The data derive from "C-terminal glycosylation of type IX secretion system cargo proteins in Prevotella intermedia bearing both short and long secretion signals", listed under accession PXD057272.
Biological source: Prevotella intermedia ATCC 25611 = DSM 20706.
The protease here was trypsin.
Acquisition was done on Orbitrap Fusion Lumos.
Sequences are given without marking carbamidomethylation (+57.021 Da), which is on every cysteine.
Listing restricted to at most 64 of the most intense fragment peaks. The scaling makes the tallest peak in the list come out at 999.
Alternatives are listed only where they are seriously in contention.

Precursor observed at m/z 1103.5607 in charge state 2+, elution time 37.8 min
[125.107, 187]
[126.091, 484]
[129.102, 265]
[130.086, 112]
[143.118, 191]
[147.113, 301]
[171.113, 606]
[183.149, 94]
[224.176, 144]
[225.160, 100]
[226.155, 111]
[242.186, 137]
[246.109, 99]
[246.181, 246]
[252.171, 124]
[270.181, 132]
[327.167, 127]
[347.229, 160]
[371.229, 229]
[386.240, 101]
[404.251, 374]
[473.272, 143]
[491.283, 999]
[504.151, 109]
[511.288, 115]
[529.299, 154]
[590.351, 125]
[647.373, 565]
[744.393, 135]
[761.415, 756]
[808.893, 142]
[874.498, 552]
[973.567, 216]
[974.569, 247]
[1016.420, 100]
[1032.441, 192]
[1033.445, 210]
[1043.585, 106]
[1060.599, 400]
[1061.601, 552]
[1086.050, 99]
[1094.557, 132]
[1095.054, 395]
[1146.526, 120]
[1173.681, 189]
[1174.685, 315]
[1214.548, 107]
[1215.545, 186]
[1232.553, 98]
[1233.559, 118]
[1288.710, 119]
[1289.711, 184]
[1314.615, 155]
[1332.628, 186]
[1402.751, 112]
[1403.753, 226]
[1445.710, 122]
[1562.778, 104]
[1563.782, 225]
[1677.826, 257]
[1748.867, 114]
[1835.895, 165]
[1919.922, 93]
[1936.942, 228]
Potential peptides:
#1 (+43.01)-KVTSANCNDLSVINGVSGTVK (very low)
Neutral mass: 2205.107 Da
Peak identities: y(1)+ at 147.113, y(2)+ at 246.181, y(3)+ at 347.229, y(4)+ at 404.251, y(5)+ at 491.283, y(6)+ at 590.351, y(7)+ at 647.373, y(8)+ at 761.415, y(9)+ at 874.498, y(10)+ at 973.567, y(11)+ at 1060.599, y(12)+ at 1173.681, y(13)+ at 1288.710, y(14)+ at 1402.751, y(15)+ at 1562.778, b(9)+ at 1033.445, b(10)+ at 1146.526, b(11)+ at 1233.559, b(12)+ at 1332.628, b(13)+ at 1445.710, b(15)++ at 808.893, y(1)-H2O+ at 129.102, y(1)-NH3+ at 130.086, y(4)-H2O+ at 386.240, y(5)-H2O+ at 473.272, y(8)-NH3+ at 744.393, b(9)-NH3+ at 1016.420, b(11)-H2O+ at 1215.545, b(12)-H2O+ at 1314.615, precursor-H2O++ at 1094.557, precursor-NH3++ at 1095.054, internal-SGT at 246.109, internal-NCND at 504.151, y(10)+ iso1 at 974.569, y(13)+ iso1 at 1289.711